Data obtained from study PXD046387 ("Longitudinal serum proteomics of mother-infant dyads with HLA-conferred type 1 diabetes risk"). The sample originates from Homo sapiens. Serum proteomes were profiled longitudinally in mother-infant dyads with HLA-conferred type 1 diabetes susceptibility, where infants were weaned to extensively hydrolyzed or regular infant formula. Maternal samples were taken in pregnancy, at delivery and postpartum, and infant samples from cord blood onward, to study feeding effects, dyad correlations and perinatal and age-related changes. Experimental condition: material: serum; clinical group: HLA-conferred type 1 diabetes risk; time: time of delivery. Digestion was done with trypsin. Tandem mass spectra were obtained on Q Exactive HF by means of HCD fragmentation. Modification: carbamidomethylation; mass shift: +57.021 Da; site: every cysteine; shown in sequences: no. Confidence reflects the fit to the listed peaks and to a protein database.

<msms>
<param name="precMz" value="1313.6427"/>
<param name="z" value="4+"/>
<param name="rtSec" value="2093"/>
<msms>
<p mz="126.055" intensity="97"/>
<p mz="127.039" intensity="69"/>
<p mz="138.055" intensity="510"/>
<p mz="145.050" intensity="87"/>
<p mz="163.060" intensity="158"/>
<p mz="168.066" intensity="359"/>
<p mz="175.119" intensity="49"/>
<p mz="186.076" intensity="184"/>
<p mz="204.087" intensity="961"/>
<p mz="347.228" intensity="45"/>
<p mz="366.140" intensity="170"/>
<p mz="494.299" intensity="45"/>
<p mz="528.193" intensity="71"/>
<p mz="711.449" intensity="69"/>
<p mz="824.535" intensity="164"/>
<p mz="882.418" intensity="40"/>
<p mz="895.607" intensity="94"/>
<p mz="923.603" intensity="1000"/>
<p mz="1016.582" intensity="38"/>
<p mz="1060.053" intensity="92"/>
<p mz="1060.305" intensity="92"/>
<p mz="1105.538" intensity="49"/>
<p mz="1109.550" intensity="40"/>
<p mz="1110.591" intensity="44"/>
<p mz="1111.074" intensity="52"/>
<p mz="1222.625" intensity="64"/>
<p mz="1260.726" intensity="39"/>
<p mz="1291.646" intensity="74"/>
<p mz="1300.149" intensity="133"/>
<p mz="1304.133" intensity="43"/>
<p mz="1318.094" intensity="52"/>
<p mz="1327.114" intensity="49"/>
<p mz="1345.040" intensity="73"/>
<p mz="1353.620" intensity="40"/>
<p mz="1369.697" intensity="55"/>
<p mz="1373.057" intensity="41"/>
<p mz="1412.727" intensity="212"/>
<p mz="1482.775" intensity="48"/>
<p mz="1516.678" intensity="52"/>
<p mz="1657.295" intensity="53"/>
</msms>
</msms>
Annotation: y3 = 347.23; y4 = 494.30; b7 = 711.45; b8 = 824.54; b9 = 923.60; b19++ = 1016.58; a9 = 895.61; ox HexNAc fragment = 138.06; ox HexNAc-2H2O = 168.07; ox HexNAc-H2O = 186.08; ox HexNAc = 204.09; ox HexHexNAc = 366.14; ox Hex2HexNAc = 528.19; Y0+++ = 1345.04; Y1+++ = 1412.73
Assignment: RGIISALLVPPETEEAKQVLFLDTVYGN[Glycan:HexNAc2Hex5]CSTHFTVK selected as M+2 90%
Formula: C228H366N48O90S
Calculated mass: 5248.5259 Da
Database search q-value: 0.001
Protein: Apolipoprotein B-100 (APOB, P04114)
Protein positions: 158-193
Measured neutral mass: 5250.542 Da (M+2 peak)
Order not shown by the fragments: R1-L7, P10-V19, L20-H32, T34-K36